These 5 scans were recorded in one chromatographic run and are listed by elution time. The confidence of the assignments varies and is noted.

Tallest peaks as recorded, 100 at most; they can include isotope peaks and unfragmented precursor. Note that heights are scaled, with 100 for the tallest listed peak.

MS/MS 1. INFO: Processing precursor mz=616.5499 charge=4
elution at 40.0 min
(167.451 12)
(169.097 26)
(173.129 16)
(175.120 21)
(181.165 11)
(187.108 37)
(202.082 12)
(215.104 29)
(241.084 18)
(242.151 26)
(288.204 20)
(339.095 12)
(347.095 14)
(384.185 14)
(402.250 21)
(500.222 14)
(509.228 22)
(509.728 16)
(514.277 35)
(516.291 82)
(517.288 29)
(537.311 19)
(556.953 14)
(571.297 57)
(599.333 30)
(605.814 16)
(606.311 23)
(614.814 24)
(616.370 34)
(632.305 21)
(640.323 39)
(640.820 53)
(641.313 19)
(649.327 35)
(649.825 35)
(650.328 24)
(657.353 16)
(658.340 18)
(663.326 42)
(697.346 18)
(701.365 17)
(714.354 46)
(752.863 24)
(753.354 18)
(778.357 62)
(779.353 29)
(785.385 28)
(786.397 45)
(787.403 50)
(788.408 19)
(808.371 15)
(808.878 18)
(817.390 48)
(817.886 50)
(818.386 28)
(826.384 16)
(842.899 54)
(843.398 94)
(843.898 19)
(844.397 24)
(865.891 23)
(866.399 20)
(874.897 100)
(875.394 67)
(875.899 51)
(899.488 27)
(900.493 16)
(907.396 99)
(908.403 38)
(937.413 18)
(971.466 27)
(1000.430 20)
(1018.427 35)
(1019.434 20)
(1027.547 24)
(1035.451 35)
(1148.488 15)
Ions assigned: 175.120 is y1; 288.204 is y2; 402.250 is y3; 516.291 is y4; 663.326 is y5; 778.357 is y6; 907.396 is y7; 1035.451 is y8; 657.353 is b5; 786.397 is b6; 899.488 is b7; 1027.547 is b8; 514.277 is b8^2; 571.297 is b9^2; 614.814 is b10^2; 714.354 is y6-CH4SO; 843.398 is y7-CH4SO; 1018.427 is y8-NH3; 509.228 is y8-H2O^2; 640.323 is b5-NH3; 605.814 is b10-H2O^2; 649.327 is b11-H2O^2; 649.825 is b11-NH3^2; 202.082 is NS internal; 242.151 is IQ internal; 509.728 is y8-H2O^2+i; 606.311 is b10-H2O^2+i; 650.328 is b11-NH3^2+i; 779.353 is y6+i; 844.397 is y7-CH4SO+i; 900.493 is b7+i; 908.403 is y7+i; 1019.434 is y8-NH3+i
Sequence: DK(+58.01)NKLEIQNSSIQEDM(+15.99)NNLR
Probability correct: 35%
Next best: DKNK(+58.01)LEIQNSSIQEDM(+15.99)NNLR, 35%; something else, 30%

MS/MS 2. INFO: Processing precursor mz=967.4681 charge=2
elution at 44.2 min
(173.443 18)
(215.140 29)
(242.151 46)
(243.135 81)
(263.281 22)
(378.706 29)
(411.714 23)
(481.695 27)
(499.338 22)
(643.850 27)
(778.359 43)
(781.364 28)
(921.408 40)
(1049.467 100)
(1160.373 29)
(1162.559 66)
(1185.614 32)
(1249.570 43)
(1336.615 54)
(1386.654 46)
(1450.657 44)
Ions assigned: 778.359 is y6; 921.408 is y7; 1049.467 is y8; 1162.559 is y9; 1249.570 is y10; 1336.615 is y11; 1450.657 is y12; 243.135 is b2; 1386.654 is y12-CH4SO; 781.364 is y13-NH3^2; 215.140 is a2; 242.151 is IQ internal
Sequence: LEIQNSSIQE(+14.02)DM(+15.99)NNLR
Probability correct: 85%
Next best: something else, 15%

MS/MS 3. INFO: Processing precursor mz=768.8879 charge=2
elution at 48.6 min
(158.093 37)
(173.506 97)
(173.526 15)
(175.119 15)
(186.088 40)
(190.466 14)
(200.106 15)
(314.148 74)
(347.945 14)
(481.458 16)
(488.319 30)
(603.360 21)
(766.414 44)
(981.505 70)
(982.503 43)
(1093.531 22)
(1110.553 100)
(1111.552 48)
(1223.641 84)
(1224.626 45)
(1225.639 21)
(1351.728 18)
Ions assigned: 175.119 is y1; 488.319 is y4; 766.414 is y6; 981.505 is y8; 1110.553 is y9; 1223.641 is y10; 186.088 is b2; 314.148 is b3; 1093.531 is y9-NH3; 158.093 is a2; 982.503 is y8+i; 1111.552 is y9+i
Sequence: NAQLESQYN(+0.98)SLLR
Probability correct: 98%

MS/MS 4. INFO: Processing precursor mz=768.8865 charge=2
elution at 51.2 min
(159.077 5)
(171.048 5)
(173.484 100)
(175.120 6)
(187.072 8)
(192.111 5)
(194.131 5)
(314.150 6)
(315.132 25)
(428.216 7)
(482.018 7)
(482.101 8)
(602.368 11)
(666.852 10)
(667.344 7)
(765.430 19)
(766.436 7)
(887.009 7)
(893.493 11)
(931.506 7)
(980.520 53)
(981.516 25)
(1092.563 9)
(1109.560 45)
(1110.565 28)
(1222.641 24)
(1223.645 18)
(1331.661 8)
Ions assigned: 175.120 is y1; 602.368 is y5; 765.430 is y6; 893.493 is y7; 980.520 is y8; 1109.560 is y9; 1222.641 is y10; 187.072 is b2; 315.132 is b3; 428.216 is b4; 666.852 is y11-H2O^2; 667.344 is y11-NH3^2; 159.077 is a2; 766.436 is y6+i; 981.516 is y8+i; 1110.565 is y9+i; 1223.645 is y10+i
Sequence: N(+0.98)AQLESQYNSLLR
Probability correct: 95%

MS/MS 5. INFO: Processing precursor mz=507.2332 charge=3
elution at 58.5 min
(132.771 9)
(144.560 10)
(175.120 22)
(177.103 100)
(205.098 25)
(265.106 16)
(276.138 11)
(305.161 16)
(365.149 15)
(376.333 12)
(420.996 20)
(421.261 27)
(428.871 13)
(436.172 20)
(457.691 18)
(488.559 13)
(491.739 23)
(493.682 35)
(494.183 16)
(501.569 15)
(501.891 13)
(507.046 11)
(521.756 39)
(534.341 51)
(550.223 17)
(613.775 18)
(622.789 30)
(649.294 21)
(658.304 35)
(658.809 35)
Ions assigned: 175.120 is y1; 421.261 is y3; 534.341 is y4; 521.756 is y9^2; 622.789 is y11^2; 658.304 is y12^2; 205.098 is b2; 276.138 is b3; 305.161 is y2-NH3; 613.775 is y11-H2O^2; 649.294 is y12-H2O^2; 177.103 is a2; 501.569 is p-NH3^3; 658.809 is y12^2+i
Sequence: GFASDAGINDLVFR + a calcium ion in place of two protons (+37.947 Da) (site open)
Probability correct: 40%
Next best: something else, 60%

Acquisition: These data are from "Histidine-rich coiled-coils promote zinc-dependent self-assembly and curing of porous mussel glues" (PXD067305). The sample was prepared from Mytilus edulis. The digest was prepared with trypsin. Instrument of acquisition: Orbitrap Fusion.